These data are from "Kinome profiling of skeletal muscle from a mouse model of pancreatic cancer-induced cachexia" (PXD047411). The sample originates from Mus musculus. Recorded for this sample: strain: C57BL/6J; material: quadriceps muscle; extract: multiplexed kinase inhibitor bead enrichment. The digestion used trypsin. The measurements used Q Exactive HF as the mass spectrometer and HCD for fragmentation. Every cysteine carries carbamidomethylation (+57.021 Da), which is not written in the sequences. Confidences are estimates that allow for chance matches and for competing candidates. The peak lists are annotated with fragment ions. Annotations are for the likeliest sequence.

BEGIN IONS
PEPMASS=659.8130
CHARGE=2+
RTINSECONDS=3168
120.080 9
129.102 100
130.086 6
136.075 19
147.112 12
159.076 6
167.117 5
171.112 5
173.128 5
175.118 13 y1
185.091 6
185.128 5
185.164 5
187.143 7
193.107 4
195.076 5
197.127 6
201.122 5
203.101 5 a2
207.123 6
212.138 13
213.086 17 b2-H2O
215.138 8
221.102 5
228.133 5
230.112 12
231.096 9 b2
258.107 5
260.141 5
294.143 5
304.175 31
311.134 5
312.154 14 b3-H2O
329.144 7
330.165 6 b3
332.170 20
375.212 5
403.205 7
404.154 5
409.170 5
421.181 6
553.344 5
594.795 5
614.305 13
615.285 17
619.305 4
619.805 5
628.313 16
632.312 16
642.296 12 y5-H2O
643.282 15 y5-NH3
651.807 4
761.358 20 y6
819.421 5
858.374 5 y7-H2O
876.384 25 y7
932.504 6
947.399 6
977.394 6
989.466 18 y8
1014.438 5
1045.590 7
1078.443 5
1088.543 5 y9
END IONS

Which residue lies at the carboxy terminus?
Arginine, i.e. R.

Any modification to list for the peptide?
No, none to report.

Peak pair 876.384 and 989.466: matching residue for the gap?
That is a gap of 113.082, so it matches leucine or isoleucine (L/I) (residue mass 113.084).

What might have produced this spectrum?
  ETVLDTPEMQR: 0.99

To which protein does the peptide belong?
Nebulin (Neb, A0A571BF58), residues 6855 to 6865 (other genes whose proteins hold it: 1).

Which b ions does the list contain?
b2 and b3.

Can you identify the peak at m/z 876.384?
m/z 876.384 = y7; the last 7 residues (DTPEMQR), charge 1+.

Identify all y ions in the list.
y1, y6, y7, y8 and y9.